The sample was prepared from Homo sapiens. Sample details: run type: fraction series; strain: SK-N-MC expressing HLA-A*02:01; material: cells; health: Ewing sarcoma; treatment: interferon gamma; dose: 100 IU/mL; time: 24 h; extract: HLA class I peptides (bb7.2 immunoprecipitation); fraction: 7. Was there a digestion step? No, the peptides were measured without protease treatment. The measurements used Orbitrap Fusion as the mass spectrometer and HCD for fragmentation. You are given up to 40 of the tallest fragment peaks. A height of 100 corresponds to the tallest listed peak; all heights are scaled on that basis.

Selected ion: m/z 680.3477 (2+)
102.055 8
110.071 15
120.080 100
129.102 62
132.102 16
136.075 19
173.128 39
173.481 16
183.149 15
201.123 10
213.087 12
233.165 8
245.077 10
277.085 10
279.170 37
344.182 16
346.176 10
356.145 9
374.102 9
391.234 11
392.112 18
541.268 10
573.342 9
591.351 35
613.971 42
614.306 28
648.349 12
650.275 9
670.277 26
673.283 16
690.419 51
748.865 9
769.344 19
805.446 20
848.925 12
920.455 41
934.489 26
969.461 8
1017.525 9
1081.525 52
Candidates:
1. KVYTVVDEM(+15.99)FL: secure, 99%
Theoretical neutral mass: 1358.6792 Da | Precursor error: +1.2 ppm | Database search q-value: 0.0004 | Neutral mass: 1358.681 Da
What each peak is: immonium E (102.055) | immonium F (120.080) | y1 (132.102) | immonium Y (136.075) | int TV-CO (173.128) | int TV (201.123) | int DE (245.077) | int EM(+15.99) (277.085) | y2 (279.170) | int DEM(+15.99)-H2O (374.102) | b3 (391.234) | int DEM(+15.99) (392.112) | b9++ (541.268) | b5-H2O (573.342) | b5 (591.351) | parent-CH4SO++ (648.349) | y5 (670.277) | b6 (690.419) | y6 (769.344) | b7 (805.446) | b8 (934.489) | y8 (969.461) | b9-CH4SO (1017.525) | b9 (1081.525)